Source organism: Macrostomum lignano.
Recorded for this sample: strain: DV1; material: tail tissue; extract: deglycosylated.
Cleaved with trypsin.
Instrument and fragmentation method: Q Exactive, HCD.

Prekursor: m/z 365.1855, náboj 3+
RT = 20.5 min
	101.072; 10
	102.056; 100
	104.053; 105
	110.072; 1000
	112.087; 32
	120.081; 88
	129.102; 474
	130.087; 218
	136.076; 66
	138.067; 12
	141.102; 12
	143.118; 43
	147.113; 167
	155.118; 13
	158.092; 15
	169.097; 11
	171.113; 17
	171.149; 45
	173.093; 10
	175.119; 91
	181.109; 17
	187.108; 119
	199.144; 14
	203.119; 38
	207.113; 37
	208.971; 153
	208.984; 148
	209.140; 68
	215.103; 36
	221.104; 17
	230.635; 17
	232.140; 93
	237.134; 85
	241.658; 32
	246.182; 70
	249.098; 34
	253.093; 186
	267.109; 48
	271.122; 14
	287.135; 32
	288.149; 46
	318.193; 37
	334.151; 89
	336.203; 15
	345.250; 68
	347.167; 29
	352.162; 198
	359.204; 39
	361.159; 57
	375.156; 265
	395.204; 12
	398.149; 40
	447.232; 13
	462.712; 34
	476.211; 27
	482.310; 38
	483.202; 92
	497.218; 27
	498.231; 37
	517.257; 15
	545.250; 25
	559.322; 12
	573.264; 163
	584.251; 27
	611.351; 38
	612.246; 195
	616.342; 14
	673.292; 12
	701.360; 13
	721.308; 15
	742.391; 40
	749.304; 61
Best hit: HDVMEHVVK
ID confidence: 0.90
Molecular formula: C47H76N14O14S
Cleavages seen: 7 of 8
Measured neutral mass: 1092.535 Da
Order not fixed by the main ion series: H1-D2
Peak assignments:
110.072,immonium H
129.102,y1-H2O
375.156,b6^2
130.087,y1-NH3
352.162,b3
612.246,b5
253.093,b2
147.113,y1
187.108,int(DV-CO)
104.053,immonium M
102.056,immonium E
483.202,b4
334.151,b3-H2O
237.134,int(HV)
246.182,y2
209.140,int(HV-CO)
345.250,y3
749.304,b6
267.109,int(EH)
171.149,int(VV-CO)
742.391,y6
398.149,int(MEH)
482.310,y4
611.351,y5
215.103,int(DV)
249.098,int(EH-H2O)
241.658,y4^2
497.218,int(VMEH)
584.251,a5
721.308,a6
336.203,int(HVV)
199.144,int(VV)